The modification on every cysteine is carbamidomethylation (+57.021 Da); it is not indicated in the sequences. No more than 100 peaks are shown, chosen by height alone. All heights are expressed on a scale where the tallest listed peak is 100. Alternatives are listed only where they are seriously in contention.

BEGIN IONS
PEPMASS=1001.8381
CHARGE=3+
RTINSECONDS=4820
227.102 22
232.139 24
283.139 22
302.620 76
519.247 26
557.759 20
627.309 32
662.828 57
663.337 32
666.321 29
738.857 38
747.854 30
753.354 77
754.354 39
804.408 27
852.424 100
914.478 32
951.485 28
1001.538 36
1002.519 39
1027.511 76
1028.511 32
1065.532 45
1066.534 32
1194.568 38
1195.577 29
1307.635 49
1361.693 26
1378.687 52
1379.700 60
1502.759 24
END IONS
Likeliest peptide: YVGTLHEINPEASTIALENVVSFGTEGR
Match probability: 90%
Cleavages seen: 13 of 27 | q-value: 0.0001 | Source protein: FFD box profile domain-containing protein (ASPBRDRAFT_194609, A0A1L9UPZ4) | Organism: Aspergillus brasiliensis | Neutral mass: 3002.492 Da | Stretches of unproven order: Y1-N9, P10-E11, S13-I15, G24-E26, G27-R28
Ion assignments: 852.424 is y8 | 753.354 is y7 | 1027.511 is b9 | 1379.700 is y13 isotope | 662.828 is b12++ | 1378.687 is y13 | 1307.635 is y12 | 1065.532 is y10 | 754.354 is y7 isotope | 1194.568 is y11 | 627.309 is b11++ | 1066.534 is y10 isotope | 1028.511 is b9 isotope | 747.854 is b14-H2O++ | 666.321 is y6 | 1195.577 is y11 isotope | 951.485 is y9 | 804.408 is b15-H2O++ | 1361.693 is y13-NH3 | 519.247 is y5 | 232.139 is y2 | 227.102 is PE internal

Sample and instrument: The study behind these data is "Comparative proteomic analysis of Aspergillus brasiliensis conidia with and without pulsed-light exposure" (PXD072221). The origin of the sample is Aspergillus brasiliensis CBS 101740. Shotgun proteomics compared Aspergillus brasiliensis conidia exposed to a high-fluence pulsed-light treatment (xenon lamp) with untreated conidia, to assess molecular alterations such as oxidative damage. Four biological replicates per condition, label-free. Conditions of this sample: strain: CBS 101740; material: conidia; treatment: untreated control; dose: 0 J/cm2. Digest: trypsin. Instrument: Q Exactive HF.